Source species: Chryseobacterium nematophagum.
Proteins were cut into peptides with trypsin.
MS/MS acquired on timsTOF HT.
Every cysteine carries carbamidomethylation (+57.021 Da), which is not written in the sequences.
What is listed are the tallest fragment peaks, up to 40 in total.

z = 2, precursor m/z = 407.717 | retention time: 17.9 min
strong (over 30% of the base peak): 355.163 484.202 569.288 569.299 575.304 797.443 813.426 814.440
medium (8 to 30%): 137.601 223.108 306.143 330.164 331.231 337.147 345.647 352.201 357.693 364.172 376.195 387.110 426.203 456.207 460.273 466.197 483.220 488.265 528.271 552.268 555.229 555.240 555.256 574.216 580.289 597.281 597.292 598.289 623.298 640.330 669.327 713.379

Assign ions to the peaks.
y3 +IAK: 331.231
y4 +E: 460.273
y5 +D: 575.304
y6++ +K: 352.201
b3 +(pyro)-QKD: 355.163
b4 +E: 484.202
b5 +I: 597.292
b2-NH3: 223.108
b3-H2O: 337.147
b4-H2O: 466.197
a4: 456.207
a5: 569.288

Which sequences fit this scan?
(pyro)-QKDEIAK
Probability correct: 99%
Runners-up: none